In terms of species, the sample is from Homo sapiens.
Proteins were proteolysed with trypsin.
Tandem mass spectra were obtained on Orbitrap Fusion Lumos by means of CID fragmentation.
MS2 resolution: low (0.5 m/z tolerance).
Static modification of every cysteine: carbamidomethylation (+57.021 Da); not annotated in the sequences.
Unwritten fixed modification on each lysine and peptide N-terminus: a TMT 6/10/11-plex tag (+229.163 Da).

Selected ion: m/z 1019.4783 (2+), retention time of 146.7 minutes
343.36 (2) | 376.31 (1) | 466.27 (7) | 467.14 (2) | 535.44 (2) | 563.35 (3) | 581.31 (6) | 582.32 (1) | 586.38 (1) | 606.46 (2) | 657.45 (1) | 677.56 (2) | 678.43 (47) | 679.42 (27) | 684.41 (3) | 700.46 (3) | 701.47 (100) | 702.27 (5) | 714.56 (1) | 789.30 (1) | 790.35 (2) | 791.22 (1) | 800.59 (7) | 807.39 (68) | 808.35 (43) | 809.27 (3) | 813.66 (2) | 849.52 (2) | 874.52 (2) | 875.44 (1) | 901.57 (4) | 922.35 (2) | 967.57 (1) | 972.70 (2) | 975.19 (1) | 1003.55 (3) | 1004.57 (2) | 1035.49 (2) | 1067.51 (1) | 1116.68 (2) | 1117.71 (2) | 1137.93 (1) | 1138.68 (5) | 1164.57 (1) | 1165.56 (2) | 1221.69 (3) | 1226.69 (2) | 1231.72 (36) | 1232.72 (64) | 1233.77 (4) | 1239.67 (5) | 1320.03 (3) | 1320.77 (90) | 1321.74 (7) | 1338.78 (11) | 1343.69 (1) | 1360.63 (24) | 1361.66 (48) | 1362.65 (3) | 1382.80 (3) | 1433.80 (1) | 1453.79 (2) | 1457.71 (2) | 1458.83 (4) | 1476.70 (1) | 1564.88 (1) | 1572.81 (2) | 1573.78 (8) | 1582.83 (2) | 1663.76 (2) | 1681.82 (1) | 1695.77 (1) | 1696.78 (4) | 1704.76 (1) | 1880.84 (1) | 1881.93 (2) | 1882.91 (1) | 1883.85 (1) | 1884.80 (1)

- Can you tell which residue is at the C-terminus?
  Arginine, written R.

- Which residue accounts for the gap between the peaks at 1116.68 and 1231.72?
  gap=115.04; residue=aspartate (D); residue mass=115.03

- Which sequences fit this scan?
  {"LGYDPVELDPEDMCR": "99%"}

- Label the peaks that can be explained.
  466.27: y3, 467.14: y3 isotope, 581.31: y4, 582.32: y4 isotope, 678.43: b4, 679.42: b4 isotope, 790.35: y6-NH3, 791.22: y6-NH3 isotope, 807.39: y6, 808.35: y6 isotope, 922.35: y7, 1003.55: b7, 1004.57: b7 isotope, 1116.68: b8, 1231.72: b9, 1360.63: y11, 1572.81: b12

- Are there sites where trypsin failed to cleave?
  None.

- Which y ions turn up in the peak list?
  y3, y4, y6, y7 and y11.

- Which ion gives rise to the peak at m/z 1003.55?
  The m/z 1003.55 peak is b7, meaning the first 7 residues (LGYDPVE), charge 1+.

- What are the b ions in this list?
  b4, b7, b8, b9 and b12.